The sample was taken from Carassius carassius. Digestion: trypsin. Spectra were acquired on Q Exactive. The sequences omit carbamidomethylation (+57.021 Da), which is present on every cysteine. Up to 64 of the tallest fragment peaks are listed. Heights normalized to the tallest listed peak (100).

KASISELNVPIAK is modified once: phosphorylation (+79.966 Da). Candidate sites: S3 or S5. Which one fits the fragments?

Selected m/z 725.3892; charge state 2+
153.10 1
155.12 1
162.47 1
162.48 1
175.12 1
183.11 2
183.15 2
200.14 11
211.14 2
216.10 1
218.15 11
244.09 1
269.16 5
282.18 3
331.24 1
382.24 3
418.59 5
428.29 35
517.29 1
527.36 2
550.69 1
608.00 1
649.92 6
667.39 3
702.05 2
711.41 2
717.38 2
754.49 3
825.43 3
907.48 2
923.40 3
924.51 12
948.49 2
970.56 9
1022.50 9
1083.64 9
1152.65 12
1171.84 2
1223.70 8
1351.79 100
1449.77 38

S3 bears the modification, and the peptide is KAS[+79.9663]ISELNVPIAK. Ion evidence (y9 at 970.56 and y10 at 1083.64) fits S3, not S5.

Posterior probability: 0.99
Peak labels: 218.15 [y2]; 331.24 [y3]; 428.29 [y4]; 527.36 [y5]; 754.49 [y7]; 970.56 [y9]; 1083.64 [y10]; 200.14 [b2]; 1022.50 [b9]; 1152.65 [y11-H3PO4]; 1223.70 [y12-H3PO4]; 183.11 [b2-NH3]; 269.16 [b3-H3PO4]; 382.24 [b4-H3PO4]; 711.41 [b7-H3PO4]; 825.43 [b8-H3PO4]; 924.51 [b9-H3PO4]; 1449.77 [precursor]; 183.15 [internal-PI-CO]; 211.14 [internal-PI]; 282.18 [internal-PIA]